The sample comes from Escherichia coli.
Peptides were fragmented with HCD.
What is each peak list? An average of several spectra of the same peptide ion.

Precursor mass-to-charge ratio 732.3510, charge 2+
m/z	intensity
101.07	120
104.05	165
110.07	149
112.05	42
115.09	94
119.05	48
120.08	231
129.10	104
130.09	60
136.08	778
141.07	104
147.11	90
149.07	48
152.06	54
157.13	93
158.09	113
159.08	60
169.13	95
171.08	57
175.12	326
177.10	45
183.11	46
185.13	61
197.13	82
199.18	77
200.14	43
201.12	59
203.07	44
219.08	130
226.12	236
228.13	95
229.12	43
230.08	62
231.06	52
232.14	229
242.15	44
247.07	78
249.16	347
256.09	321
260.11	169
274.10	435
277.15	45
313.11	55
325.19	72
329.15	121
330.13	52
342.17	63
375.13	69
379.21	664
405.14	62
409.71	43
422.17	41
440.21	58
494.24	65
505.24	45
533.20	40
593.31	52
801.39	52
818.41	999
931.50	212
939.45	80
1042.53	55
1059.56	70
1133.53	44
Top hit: ASDMQLPQVN[Deamidated]GFR [0.99]
PTMs: deamidation on N10
Share of listed intensity explained: 61%
Bond coverage: 9 of 12
What each peak is:
Imm-Q: 101.07
Imm-M: 104.05
Imm-F: 120.08
b(2)-H2O: 141.07
y(1)-NH3: 158.09
b(2): 159.08
y(1): 175.12
int. QV-CO: 200.14
int. SD: 203.07
int. DM-CO: 219.08
int. PQ: 226.12
int. QV: 228.13
int. QL: 242.15
int. DM: 247.07
b(3)-H2O: 256.09
int. MQ: 260.11
b(3): 274.10
int. PQV: 325.19
int. DMQ: 375.13
y(3): 379.21
b(4): 405.14
y(7)++: 409.71
int. PQVN[Deamidated]: 440.21
y(4): 494.24
b(5): 533.20
y(5): 593.31
y(7)-NH3: 801.39
y(7): 818.41
y(8): 931.50
y(9)-NH3: 1042.53
y(9): 1059.56